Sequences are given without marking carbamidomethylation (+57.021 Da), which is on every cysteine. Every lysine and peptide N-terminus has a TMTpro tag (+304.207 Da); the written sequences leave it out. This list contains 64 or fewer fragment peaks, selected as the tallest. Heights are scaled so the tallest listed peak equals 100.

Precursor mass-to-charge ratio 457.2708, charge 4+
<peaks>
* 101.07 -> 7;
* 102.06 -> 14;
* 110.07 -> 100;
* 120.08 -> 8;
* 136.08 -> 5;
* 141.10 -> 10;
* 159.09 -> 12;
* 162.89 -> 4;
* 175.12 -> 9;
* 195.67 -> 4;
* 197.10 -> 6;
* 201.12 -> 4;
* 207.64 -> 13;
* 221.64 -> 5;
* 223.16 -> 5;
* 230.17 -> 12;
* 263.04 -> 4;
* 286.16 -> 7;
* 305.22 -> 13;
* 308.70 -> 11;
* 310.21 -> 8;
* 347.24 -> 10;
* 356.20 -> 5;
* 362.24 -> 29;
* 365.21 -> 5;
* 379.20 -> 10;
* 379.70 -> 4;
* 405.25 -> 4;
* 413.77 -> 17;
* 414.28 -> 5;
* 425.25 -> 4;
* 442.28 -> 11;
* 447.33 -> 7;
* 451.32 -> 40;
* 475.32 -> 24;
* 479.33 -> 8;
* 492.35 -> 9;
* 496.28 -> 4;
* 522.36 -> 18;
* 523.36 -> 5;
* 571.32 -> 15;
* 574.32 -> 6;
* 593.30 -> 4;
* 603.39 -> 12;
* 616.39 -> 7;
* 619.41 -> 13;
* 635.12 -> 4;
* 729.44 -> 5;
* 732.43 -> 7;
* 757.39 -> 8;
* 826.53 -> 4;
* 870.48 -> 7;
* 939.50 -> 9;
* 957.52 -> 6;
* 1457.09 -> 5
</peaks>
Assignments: y1 at 451.32; y2 at 522.36; y3 at 619.41; y3++ at 310.21; b1 at 442.28; b1++ at 221.64; b2 at 571.32; b2++ at 286.16; b3 at 757.39; b3++ at 379.20; b4 at 870.48; b5 at 957.52; b5-H2O at 939.50; a1 at 414.28; internal LS at 201.12; imm. E at 102.06; imm. H at 110.07; imm. W at 159.09; cleaved tag at 305.22
Candidates: {"HEWLSHLPAK": "99%"}
PTMs: only the fixed ones
Precursor mass error: +2.5 ppm
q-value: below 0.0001
Protein match: Myosin light chain kinase 3 (Mylk3, Q3UIZ8)
Protein positions: 743-752
Organism: Mus musculus
Observed mass: 1825.054 Da

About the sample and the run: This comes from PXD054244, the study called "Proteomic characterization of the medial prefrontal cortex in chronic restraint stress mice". Sample species: Mus musculus. Protease for the digest: trypsin. Data were collected on Orbitrap Fusion Lumos.